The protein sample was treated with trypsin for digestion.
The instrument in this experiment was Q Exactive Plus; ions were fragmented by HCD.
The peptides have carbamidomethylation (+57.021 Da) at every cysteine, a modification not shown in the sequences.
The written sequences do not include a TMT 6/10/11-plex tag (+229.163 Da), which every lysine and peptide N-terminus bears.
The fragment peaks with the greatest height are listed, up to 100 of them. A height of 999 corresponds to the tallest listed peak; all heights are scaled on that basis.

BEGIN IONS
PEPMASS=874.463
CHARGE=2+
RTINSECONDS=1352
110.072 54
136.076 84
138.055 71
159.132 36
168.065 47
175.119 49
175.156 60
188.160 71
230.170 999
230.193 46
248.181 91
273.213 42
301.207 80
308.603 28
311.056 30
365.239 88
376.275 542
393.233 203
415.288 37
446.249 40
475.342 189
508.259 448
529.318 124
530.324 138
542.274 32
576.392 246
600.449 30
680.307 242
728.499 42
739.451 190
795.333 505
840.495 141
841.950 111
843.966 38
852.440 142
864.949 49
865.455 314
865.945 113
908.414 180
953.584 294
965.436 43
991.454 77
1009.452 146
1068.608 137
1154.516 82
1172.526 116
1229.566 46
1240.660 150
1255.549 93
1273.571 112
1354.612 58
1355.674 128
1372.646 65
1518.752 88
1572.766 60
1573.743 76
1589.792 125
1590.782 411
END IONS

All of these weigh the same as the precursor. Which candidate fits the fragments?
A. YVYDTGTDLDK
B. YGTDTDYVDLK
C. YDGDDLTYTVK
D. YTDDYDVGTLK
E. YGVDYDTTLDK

Candidate C.

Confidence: firm
Annotation: cleaved tag = 230.170 | y(1) = 376.275 | b(5) = 795.333 | b(2) = 508.259 | precursor-H2O++ = 865.455 | y(6) = 953.584 | y(3) = 576.392 | b(4) = 680.307 | b(1) = 393.233 | y(4) = 739.451 | y(2) = 475.342 | b(6) = 908.414 | y(9) = 1240.660 | b(7) = 1009.452 | y(5) = 840.495 | y(7) = 1068.608 | y(10) = 1355.674 | b(8) = 1172.526 | precursor-NH3++ = 865.945 | b(9) = 1273.571 | b(9)-H2O = 1255.549 | a(1) = 365.239 | imm Y = 136.076 | b(8)-H2O = 1154.516 | b(7)-H2O = 991.454 | b(10) = 1372.646